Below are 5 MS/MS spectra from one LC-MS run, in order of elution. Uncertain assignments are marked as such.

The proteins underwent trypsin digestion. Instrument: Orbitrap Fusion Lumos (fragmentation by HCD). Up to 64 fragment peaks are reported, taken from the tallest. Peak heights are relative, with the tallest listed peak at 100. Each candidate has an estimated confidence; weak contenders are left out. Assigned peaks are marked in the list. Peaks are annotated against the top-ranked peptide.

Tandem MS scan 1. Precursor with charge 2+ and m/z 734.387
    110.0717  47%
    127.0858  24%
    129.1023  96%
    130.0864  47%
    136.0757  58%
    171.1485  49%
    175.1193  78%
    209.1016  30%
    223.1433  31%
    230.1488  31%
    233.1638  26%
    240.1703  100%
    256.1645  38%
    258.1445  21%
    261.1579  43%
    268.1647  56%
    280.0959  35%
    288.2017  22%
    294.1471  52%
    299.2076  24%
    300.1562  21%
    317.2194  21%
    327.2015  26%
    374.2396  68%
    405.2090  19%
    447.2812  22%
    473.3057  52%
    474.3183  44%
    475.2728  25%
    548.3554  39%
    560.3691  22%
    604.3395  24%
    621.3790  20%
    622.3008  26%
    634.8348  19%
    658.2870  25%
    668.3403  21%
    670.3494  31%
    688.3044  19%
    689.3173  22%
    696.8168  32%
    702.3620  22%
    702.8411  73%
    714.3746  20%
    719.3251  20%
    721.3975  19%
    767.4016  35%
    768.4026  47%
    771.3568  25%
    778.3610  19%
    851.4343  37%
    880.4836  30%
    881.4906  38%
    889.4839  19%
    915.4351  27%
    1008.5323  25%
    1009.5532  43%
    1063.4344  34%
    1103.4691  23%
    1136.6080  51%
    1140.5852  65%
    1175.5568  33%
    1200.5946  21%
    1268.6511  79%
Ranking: no peptide assigned
Observed mass: 1466.759 Da

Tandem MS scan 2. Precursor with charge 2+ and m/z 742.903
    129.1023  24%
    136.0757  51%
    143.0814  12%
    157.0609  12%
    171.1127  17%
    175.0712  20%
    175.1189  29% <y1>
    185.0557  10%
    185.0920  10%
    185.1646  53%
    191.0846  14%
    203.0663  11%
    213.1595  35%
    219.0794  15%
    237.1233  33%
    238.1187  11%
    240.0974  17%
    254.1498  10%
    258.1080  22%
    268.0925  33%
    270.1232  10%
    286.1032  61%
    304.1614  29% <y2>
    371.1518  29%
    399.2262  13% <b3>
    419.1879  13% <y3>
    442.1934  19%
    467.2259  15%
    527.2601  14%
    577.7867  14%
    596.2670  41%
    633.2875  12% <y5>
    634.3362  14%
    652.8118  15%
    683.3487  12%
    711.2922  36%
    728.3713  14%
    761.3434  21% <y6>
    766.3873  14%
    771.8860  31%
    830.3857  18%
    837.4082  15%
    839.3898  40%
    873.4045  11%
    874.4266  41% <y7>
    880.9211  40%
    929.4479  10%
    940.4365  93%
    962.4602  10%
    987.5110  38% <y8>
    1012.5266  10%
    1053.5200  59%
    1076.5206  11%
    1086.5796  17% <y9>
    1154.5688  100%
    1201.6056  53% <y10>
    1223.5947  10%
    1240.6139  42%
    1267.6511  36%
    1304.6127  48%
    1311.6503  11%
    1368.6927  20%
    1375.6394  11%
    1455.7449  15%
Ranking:
  (ac)-LKDVLLQVDDER 80%
  LK(ac)DVLLQVDDER 5%
Observed mass: 1483.791 Da

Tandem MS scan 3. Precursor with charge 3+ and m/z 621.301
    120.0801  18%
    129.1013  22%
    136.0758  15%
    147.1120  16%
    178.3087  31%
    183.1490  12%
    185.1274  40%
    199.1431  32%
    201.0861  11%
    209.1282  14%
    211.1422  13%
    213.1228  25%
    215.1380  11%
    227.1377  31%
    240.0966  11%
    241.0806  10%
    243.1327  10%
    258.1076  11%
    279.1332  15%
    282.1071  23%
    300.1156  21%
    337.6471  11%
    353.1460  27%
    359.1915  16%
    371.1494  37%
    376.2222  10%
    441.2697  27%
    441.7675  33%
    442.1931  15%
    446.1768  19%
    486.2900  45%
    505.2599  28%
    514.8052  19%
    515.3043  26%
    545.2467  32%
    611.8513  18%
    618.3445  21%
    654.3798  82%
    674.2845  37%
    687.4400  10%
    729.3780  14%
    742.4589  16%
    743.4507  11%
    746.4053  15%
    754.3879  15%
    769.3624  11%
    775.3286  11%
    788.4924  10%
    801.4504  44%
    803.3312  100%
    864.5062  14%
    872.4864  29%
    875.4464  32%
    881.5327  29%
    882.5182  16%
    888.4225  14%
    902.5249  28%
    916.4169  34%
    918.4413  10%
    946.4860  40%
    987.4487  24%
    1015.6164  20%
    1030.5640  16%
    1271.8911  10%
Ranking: none found
Observed mass: 1860.881 Da

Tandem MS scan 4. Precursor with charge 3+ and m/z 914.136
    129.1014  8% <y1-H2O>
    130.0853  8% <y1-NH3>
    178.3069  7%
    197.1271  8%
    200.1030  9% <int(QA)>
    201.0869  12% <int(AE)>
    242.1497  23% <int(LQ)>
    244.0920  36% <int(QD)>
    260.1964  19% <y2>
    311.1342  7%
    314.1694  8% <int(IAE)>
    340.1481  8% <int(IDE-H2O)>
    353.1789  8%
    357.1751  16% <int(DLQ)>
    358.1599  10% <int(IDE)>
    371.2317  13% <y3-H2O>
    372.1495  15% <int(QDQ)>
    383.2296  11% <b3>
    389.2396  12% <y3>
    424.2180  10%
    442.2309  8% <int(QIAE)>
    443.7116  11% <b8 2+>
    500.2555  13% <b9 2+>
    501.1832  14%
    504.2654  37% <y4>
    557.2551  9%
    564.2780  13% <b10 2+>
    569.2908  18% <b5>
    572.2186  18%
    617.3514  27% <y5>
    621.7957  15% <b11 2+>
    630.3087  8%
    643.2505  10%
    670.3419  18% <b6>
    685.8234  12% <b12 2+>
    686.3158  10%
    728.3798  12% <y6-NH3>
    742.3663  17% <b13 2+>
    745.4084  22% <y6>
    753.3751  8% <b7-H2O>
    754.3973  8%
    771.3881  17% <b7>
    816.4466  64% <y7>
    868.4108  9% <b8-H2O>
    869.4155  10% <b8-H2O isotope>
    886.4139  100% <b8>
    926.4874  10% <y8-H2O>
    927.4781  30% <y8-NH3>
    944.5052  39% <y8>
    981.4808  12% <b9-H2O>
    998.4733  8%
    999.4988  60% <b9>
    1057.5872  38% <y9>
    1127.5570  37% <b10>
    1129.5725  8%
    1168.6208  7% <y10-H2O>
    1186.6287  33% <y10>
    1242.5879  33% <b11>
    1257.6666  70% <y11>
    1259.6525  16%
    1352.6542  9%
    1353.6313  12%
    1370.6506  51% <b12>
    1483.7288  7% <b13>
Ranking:
  (+26)-KLDGETTDLQDQIAELQAQIDELK 70%
Observed mass: 2739.386 Da

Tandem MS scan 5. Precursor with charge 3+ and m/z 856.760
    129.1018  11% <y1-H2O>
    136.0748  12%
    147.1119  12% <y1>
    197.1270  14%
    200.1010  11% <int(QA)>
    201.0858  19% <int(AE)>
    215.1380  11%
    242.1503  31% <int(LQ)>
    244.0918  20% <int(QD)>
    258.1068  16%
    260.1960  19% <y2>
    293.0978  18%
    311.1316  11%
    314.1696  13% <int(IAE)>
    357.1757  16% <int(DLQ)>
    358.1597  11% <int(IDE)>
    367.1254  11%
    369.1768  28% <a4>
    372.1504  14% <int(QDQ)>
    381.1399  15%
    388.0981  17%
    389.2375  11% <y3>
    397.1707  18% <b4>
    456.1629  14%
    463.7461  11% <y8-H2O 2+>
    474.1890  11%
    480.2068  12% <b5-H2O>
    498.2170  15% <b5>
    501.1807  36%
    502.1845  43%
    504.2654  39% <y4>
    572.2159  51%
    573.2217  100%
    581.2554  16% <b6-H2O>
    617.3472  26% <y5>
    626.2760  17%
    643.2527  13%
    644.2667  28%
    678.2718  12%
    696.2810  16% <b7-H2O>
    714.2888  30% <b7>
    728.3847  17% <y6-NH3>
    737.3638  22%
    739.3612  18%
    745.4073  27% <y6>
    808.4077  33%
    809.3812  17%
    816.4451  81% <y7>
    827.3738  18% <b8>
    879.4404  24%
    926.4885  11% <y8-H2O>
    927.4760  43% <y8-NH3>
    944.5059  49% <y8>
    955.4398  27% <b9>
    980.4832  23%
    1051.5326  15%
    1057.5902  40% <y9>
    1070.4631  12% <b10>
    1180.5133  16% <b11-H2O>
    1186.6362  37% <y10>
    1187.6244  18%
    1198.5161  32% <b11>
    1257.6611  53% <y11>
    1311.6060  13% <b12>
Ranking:
  LD(-h2o)GETTDLQDQIAELQAQIDELK 55%
  LDGE(-h2o)TTDLQDQIAELQAQIDELK 25%
  LDGET(-h2o)TDLQDQIAELQAQIDELK 5%
Observed mass: 2567.258 Da